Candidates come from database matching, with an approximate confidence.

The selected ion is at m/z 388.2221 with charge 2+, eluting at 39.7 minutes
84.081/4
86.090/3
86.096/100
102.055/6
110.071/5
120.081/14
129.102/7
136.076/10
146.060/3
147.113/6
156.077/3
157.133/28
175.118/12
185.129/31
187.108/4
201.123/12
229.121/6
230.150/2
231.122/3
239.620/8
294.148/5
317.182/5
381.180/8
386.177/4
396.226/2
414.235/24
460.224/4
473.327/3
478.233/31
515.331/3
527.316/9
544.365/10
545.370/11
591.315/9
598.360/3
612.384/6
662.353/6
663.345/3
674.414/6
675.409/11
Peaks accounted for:
84.081 immonium K-NH3
86.096 immonium L/I
129.102 y1-H2O
147.113 y1
157.133 a2
185.129 b2
230.150 y2-CH4SO
239.620 y4(2+)
294.148 y2
317.182 y3-CH4SO
381.180 y3
414.235 y4-CH4SO
460.224 y4-H2O
478.233 y4
527.316 y5-CH4SO
591.315 y5
662.353 y6
Hits:
1. LALPSM(ox)K	0.99
Modifications: oxidation on M6; Theoretical neutral mass: 774.4310 Da; Precursor mass error: -1.7 ppm; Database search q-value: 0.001; Organism: Cupriavidus metallidurans; Residues the ladder does not order: none

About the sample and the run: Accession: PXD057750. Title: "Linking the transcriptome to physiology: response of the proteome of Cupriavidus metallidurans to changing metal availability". The sample material stems from Cupriavidus metallidurans CH34. Cupriavidus metallidurans CH34 and its plasmid-free derivative AE104 were challenged with a toxic metal mix or starved of metals with EDTA and compared with untreated controls. Label-free bottom-up proteomics measured the proteome changes after 3 hours (1.5 cell duplications), in soluble and membrane fractions. Protein digestion was performed with trypsin. Recorded with HCD fragmentation (instrument: Orbitrap Exploris 480).